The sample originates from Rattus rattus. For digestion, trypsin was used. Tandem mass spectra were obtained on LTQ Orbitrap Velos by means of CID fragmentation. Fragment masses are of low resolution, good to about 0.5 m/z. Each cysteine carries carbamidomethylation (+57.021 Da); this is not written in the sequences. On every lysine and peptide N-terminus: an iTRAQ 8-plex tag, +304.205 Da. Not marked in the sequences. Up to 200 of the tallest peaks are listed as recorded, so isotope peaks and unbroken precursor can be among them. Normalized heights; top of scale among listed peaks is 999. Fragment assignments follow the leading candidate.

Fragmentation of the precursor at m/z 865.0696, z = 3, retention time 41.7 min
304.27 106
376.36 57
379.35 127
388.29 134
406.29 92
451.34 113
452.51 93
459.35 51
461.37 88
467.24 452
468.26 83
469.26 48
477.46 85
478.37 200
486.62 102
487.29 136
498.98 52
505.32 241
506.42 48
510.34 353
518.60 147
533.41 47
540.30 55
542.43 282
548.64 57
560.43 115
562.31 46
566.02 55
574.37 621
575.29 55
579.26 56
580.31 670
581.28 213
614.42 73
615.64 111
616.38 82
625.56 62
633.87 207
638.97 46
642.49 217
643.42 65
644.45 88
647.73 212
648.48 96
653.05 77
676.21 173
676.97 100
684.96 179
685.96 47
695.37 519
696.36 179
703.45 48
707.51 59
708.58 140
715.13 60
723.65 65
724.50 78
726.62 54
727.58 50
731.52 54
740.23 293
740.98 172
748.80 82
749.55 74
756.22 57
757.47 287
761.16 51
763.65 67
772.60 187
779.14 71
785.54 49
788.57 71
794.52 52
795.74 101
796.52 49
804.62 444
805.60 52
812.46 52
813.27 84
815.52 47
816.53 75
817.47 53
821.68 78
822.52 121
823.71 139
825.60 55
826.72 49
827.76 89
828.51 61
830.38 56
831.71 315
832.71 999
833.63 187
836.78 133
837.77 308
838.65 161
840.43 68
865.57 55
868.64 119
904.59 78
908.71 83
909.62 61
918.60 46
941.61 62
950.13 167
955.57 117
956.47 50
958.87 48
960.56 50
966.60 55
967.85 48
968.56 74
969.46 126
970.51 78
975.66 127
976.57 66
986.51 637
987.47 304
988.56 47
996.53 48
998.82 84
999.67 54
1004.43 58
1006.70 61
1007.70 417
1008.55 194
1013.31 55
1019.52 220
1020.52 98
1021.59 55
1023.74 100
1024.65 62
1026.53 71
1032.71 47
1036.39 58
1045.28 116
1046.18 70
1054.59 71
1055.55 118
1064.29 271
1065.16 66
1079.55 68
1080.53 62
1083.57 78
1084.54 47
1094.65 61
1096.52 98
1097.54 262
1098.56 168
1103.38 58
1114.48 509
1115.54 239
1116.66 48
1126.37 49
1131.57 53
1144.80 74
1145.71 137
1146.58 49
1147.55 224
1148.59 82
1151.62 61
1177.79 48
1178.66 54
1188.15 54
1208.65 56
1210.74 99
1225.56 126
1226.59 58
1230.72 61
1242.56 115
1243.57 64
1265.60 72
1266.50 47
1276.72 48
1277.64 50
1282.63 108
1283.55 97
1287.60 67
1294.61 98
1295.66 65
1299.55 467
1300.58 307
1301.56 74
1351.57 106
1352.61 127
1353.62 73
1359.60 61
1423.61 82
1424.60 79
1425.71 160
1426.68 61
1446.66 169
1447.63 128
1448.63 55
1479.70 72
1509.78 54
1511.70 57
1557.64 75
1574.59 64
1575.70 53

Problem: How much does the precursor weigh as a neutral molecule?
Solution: 2592.187 Da, where the mass equals 3 times (m/z − 1.00728).

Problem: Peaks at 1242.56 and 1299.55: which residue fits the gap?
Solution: A gap of 56.99 fits glycine (G), residue mass 57.02.

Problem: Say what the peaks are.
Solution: 304.27 -> y2 | 379.35 -> b4(2+) | 406.29 -> b1 | 467.24 -> y3 | 468.26 -> y3 iso1 | 487.29 -> b2-H2O | 505.32 -> b2 | 506.42 -> b2 iso1 | 510.34 -> b6(2+) | 562.31 -> y4-H2O | 574.37 -> b7(2+) | 580.31 -> y4 | 581.28 -> y4 iso1 | 614.42 -> a3 | 642.49 -> b3 | 643.42 -> b3 iso1 | 695.37 -> y5 | 696.36 -> y5 iso1 | 757.47 -> b4 | 804.62 -> b11(2+) | 840.43 -> y6-H2O | 868.64 -> b12(2+) | 950.13 -> b13(2+) | 969.46 -> y7-NH3 | 970.51 -> y7-NH3 iso1 | 986.51 -> y7 | 987.47 -> y7 iso1 | 1007.70 -> b14(2+) | 1019.52 -> b6 | 1020.52 -> b6 iso1 | 1045.28 -> y16(2+) | 1064.29 -> b15(2+) | 1096.52 -> y8-H2O | 1097.54 -> y8-NH3 | 1098.56 -> y8-NH3 iso1 | 1114.48 -> y8 | 1115.54 -> y8 iso1 | 1145.71 -> b16(2+) | 1147.55 -> b7 | 1148.59 -> b7 iso1 | 1225.56 -> y9-NH3 | 1226.59 -> y9-NH3 iso1 | 1242.56 -> y9 | 1243.57 -> y9 iso1 | 1277.64 -> b8-NH3 | 1282.63 -> y10-NH3 | 1283.55 -> y10-NH3 iso1 | 1294.61 -> b8 | 1295.66 -> b8 iso1 | 1299.55 -> y10 | 1300.58 -> y10 iso1 | 1351.57 -> b9 | 1446.66 -> y11 | 1447.63 -> y11 iso1 | 1479.70 -> b10

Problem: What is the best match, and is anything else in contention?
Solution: TVHDM[+15.9949]DQFGQQQYDIYER
Conf.: 99%
Close rivals: nothing close

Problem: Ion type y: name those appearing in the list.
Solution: y2, y3, y4, y5, y7, y8, y9, y10, y11 and y16.

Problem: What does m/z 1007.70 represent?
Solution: m/z 1007.70 is due to b14(2+), that is, the first 14 residues (TVHDMDQFGQQQYD), charge 2+.

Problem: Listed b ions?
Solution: b1, b2, b3, b4, b6, b7, b8, b9, b10, b11, b12, b13, b14, b15 and b16.

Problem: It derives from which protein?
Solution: Plakophilin 4 (Pkp4, F1M2K6, Rattus norvegicus), residues 312 to 329.